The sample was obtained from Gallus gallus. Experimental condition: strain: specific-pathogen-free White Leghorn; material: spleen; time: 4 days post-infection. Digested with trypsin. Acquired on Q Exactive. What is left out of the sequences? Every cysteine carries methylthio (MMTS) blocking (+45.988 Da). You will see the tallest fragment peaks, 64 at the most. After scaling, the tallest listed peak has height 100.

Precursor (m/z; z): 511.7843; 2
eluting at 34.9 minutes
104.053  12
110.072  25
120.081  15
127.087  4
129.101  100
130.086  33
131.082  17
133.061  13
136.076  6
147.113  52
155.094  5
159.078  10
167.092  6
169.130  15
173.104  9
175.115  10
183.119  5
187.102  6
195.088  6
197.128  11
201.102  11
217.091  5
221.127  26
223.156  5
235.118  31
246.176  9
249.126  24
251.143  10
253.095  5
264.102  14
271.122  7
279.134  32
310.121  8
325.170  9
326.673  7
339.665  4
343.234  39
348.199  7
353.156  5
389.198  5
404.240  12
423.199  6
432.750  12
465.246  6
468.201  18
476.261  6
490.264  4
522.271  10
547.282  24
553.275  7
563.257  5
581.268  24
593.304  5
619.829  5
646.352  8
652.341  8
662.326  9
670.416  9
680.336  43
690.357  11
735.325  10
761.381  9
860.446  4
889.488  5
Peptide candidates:
1) SAGHDLVPVK [very high, 99%]
Theoretical neutral mass: 1021.5556 Da
Matched intensity: 48%
Protein: Xaa-Pro aminopeptidase 1 (XPNPEP1, A0A8V0ZD89)
Taxon: Gallus gallus
Neutral mass: 1021.554 Da
Order not fixed by the main ion series: S1-A2, D5-L6
What each peak is: imm H (110.07), y1-H2O (129.10), y1-NH3 (130.09), a2 (131.08), y1 (147.11), b2 (159.08), y3 (343.23), b4 (353.16), b8++ (389.20), y7++ (404.24), internal GHDL (423.20), y8++ (432.75), internal HDLV (465.25), a6 (553.28), b6-H2O (563.26), b6 (581.27), a7 (652.34), b7-H2O (662.33), y6 (670.42), b7 (680.34)
Likely co-fragmented peptide: AKPHIQVDVGGGQTK [z=3] - y5 (490.26), y6 (547.28), y7 (646.35), y8 (761.38), y9 (860.45), b8 (889.49)